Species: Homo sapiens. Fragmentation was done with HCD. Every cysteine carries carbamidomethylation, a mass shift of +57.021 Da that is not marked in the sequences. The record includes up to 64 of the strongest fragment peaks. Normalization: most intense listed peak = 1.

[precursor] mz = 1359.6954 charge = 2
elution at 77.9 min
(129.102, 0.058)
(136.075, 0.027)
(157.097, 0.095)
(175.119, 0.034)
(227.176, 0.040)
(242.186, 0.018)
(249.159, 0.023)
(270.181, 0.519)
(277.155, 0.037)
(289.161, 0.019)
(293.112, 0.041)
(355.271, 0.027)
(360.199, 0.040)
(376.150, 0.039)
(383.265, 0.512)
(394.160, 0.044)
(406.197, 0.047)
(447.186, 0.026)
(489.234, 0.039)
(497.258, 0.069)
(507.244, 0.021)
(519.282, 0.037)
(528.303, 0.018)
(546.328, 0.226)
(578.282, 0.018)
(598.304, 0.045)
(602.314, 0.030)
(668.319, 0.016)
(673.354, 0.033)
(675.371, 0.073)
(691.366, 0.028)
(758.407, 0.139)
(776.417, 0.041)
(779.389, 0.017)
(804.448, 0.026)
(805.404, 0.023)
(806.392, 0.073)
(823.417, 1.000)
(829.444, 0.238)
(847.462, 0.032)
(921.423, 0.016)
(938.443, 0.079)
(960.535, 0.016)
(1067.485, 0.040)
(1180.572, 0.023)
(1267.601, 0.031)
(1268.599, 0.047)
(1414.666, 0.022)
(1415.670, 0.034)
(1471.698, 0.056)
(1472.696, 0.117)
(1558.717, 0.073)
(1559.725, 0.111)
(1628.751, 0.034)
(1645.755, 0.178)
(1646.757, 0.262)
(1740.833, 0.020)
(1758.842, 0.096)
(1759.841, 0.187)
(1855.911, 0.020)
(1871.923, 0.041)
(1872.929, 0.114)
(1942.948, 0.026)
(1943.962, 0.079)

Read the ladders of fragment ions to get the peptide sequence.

The precursor is at m/z 1359.6954, its charge is 2+, and its neutral mass is 2717.376 Da.

Reading the y ions from the C-terminus, with water plus a proton (19.018) as the start:
y1 175.119: +156.101 = R
y2 289.161: +114.042 = N
y3 360.199: +71.038 = A
y4 497.258: +137.059 = H
y5 598.304: +101.046 = T
y7 823.417: +225.113 = tentatively P + Q, order unknown
y8 938.443: +115.026 = D
y9 1067.485: +129.042 = E
y10 1180.572: +113.087 = L/I
y11 1267.601: +87.029 = S
y12 1414.666: +147.065 = F
y13 1471.698: +57.032 = G
y14 1558.717: +87.019 = S
y15 1645.755: +87.038 = S
y16 1758.842: +113.087 = L/I
y17 1871.923: +113.081 = L/I
y18 1942.948: +71.025 = A
End of the y ladder to MH+: 775.44 = an unresolved gap

b fragments, read from the N-terminus, starting with one proton (1.007):
b? 157.097: +156.090 = tentatively R, or G + V, order unknown
b? 270.181: +113.084 = L/I
b? 383.265: +113.084 = L/I
b? 546.328: +163.063 = Y
b? 675.371: +129.043 = E
b? 776.417: +101.046 = T
b? 847.462: +71.045 = A
b? 960.535: +113.073 = L/I

These steps get as far as <gap 156.090>LLYETALLSSGFSLED<gap 225.113>THANR, leaving the gaps open. L is written for L/I.

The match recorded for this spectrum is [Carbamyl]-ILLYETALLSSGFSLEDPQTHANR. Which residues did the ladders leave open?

156.090 Da is [Carbamyl]-I, whose residues add up to 156.090.
225.113 Da is PQ, whose residues add up to 225.111.
The peptide's calculated mass is 2717.366 Da.

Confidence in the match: 99%
Assignments:
* 823.42 = y7
* 270.18 = b2
* 383.27 = b3
* 1646.76 = y15 iso1
* 829.44 = b7-H2O
* 546.33 = b4
* 1759.84 = y16 iso1
* 1645.76 = y15
* 758.41 = b6-H2O
* 1559.73 = y14 iso1
* 1758.84 = y16
* 157.10 = b1
* 938.44 = y8
* 1558.72 = y14
* 806.39 = y7-NH3
* 675.37 = b5
* 497.26 = y4
* 129.10 = a1
* 1471.70 = y13
* 1268.60 = y11 iso1
* 406.20 = int(LYE)
* 598.30 = y5
* 394.16 = int(YET)
* 776.42 = b6
* 293.11 = int(YE)
* 1871.92 = y17
* 227.18 = int(LL)
* 1067.49 = y9
* 360.20 = y3
* 376.15 = int(YET-H2O)
* 519.28 = int(LLYE)
* 277.16 = int(LY)
* 175.12 = y1
* 1415.67 = y12 iso1
* 847.46 = b7
* 1267.60 = y11
* 355.27 = a3
* 136.08 = immonium Y
* 1942.95 = y18
* 249.16 = int(LY-CO)
* 1180.57 = y10
* 805.40 = y7-H2O
* 1414.67 = y12
* 507.24 = int(LYET)
* 1740.83 = y16-H2O
* 289.16 = y2
* 242.19 = a2
* 960.54 = b8
* 921.42 = y8-NH3